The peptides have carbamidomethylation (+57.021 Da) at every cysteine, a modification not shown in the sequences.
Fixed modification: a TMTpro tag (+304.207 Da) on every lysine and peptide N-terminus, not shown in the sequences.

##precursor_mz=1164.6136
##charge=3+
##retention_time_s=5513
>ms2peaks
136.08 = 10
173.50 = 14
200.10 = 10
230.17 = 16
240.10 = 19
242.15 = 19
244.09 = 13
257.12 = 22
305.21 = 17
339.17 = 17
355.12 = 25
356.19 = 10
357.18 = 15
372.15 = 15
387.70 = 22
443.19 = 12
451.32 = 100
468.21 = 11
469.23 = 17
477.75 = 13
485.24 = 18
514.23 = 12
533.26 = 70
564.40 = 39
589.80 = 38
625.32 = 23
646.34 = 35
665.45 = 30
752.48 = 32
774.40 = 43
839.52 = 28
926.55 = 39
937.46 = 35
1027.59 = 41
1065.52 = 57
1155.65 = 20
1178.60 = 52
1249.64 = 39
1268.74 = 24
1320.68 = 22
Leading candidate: M[+15.9949]EEQYQIAAQQDLQQVLQTSSSTLK - fairly high
Elemental formula: C137[13C]14H249N35[15N]4O52S
Theoretical neutral mass: 3490.8111 Da
Error: +2.3 ppm
Matched intensity: 67%
Bond coverage: 9 of 24
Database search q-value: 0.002
Observed mass: 3490.819 Da
Order not shown by the fragments: M1-V16
Peak identities:
136.08,Y immonium
305.21,cleaved tag
356.19,QQV internal
357.18,QDL internal
372.15,QQD internal
443.19,AQQD internal
451.32,y1
485.24,QQDL internal
564.40,y2
646.34,b3-CH4SO
665.45,y3
752.48,y4
774.40,b4-CH4SO
839.52,y5
926.55,y6
937.46,b5-CH4SO
1027.59,y7
1065.52,b6-CH4SO
1155.65,y8
1178.60,b7-CH4SO
1249.64,b8-CH4SO
1268.74,y9
1320.68,b9-CH4SO

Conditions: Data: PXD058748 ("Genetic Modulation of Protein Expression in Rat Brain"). Sample from Rattus norvegicus. Conditions of this sample: material: whole brain. Proteins were subjected to digestion with trypsin. Instrument: Orbitrap Fusion, HCD.